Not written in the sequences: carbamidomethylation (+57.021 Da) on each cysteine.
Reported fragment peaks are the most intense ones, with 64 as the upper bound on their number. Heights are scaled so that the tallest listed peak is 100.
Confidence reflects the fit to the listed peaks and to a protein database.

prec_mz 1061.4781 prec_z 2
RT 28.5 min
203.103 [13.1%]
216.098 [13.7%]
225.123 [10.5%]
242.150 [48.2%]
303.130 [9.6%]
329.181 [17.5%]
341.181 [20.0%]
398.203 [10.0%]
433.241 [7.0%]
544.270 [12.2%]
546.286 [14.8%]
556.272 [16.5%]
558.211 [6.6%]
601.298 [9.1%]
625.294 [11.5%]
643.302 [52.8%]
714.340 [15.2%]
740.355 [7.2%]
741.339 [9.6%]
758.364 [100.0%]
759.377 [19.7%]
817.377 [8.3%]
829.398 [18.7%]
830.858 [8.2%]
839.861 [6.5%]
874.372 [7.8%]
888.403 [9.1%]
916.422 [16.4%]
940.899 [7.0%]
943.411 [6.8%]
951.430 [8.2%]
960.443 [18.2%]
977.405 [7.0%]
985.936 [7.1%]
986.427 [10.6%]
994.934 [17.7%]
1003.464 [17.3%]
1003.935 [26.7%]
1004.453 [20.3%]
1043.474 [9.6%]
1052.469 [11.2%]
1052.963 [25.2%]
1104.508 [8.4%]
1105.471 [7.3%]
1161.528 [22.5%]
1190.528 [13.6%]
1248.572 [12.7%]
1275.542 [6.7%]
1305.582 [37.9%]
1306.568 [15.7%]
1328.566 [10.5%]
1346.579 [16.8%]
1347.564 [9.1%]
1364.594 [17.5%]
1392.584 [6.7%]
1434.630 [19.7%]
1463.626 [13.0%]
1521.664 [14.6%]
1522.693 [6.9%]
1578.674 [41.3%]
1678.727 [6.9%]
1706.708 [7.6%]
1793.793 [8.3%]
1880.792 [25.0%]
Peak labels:
203.103 → y2
216.098 → int QS
225.123 → b2-NH3
242.150 → b2
303.130 → int QSS
329.181 → b3
341.181 → int PDK
398.203 → b4-H2O
544.270 → b5
546.286 → y5
556.272 → int PDKSQ
601.298 → b6
643.302 → y6-H2O
740.355 → y7-H2O
741.339 → y7-NH3
758.364 → y7
817.377 → b8
829.398 → y8
888.403 → y19-H2O(2+)
916.422 → y9
940.899 → y20(2+)
943.411 → b10-H2O
951.430 → b20-H2O(2+)
960.443 → b20(2+)
986.427 → y10-NH3
994.934 → b21-H2O(2+)
1003.464 → y10
1003.935 → b21(2+)
1052.469 → precursor-H2O(2+)
1052.963 → precursor-NH3(2+)
1104.508 → y11
1161.528 → y12
1248.572 → y13
1275.542 → b14-H2O
1305.582 → y14
1346.579 → b15-H2O
1347.564 → b15-NH3
1364.594 → b15
1434.630 → y15
1521.664 → y16
1578.674 → y17
1793.793 → y19
1880.792 → y20
What it could be:
#1 LQSSQGSEGSGTSSAPDKSQSP (very strong)
Calculated monoisotopic mass: 2120.9458 Da; Share of listed intensity explained: 79%; Measured neutral mass: 2120.942 Da; Order taken from the database: L1-Q2, S4-Q5, P16-D17, K18-Q20

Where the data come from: Sample: Cricetulus griseus. The sample was digested using trypsin. For these measurements the instrument was Orbitrap Eclipse and fragmentation was done by HCD.